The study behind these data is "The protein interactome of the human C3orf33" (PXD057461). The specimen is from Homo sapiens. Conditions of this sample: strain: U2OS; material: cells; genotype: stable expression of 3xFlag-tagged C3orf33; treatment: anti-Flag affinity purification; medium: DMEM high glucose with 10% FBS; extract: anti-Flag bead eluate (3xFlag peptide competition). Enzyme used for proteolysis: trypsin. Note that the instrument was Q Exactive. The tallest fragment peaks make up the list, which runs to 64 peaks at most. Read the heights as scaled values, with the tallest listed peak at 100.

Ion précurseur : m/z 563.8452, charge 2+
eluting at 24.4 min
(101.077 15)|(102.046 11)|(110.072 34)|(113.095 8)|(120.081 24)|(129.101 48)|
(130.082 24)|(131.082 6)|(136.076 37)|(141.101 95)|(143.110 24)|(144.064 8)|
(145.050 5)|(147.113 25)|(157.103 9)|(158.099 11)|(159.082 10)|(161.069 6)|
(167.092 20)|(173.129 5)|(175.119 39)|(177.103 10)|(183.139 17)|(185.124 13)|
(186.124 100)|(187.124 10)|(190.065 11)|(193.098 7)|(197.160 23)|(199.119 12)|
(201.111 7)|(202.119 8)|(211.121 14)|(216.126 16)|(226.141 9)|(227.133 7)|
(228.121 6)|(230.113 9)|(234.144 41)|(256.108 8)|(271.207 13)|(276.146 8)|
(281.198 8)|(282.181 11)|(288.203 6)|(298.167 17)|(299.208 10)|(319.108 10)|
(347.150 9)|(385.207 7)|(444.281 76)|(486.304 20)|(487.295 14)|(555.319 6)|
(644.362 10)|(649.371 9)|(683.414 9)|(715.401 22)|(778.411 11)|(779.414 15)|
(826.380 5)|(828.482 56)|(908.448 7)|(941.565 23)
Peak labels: 147.11 (y_1 +K), 234.14 (y_2 +S), 444.28 (y_4 +PL), 644.36 (y_6 +AE), 715.40 (y_7 +A), 828.48 (y_8 +L), 941.57 (y_9 +L), 186.12 (b_1 +[Carbamidomethyl]-K), 299.21 (b_2 +L), 683.41 (b_6), 129.10 (y_1-H2O), 555.32 (y_5-H2O), 281.20 (b_2-H2O), 282.18 (b_2-NH3), 385.21 (internal-LAAE)
Peptide call: [Carbamidomethyl]-KLLAAEPLSK
Estimated probability: 75%
Runners-up: K[Carbamidomethyl]LLAAEPLSK (15%)
The fragments leave the site open.
Measured neutral mass: 1125.676 Da